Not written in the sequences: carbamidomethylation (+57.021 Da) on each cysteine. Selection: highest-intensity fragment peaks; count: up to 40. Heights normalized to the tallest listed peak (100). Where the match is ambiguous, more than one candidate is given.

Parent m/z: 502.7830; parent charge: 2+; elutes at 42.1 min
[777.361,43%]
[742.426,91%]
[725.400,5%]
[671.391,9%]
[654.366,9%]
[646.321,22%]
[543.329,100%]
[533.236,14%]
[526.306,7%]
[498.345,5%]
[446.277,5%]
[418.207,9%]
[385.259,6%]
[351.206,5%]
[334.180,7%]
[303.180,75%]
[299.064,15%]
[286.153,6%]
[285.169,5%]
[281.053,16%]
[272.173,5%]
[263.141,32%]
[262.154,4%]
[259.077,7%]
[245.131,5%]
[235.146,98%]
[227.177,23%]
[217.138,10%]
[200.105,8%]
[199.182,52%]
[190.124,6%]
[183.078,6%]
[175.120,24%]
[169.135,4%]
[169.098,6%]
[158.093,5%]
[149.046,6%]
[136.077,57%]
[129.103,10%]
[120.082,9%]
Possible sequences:
1. YVAQPALSR (99%)
Chemical formula: C45H73N13O13
Precursor mass error: +6.3 ppm
Share of listed intensity explained: 58%
From protein: Follistatin-related protein 4 (FSTL4, Q6MZW2)
Position in protein: 515-523
Neutral mass: 1003.551 Da
Residues the ladder does not order: Y1-V2, A6-L7
Ion assignments: immonium Y = 136.077 | y1-NH3 = 158.093 | internal PA = 169.098 | y1 = 175.120 | internal AQ = 200.105 | a2 = 235.146 | b2-H2O = 245.131 | y2 = 262.154 | b2 = 263.141 | y5^2 = 272.173 | b3 = 334.180 | y4 = 446.277 | y5-NH3 = 526.306 | y5 = 543.329 | y6-NH3 = 654.366 | y6 = 671.391 | b7-H2O = 725.400 | y7 = 742.426

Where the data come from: The sample was taken from Homo sapiens. The fragments were produced by HCD.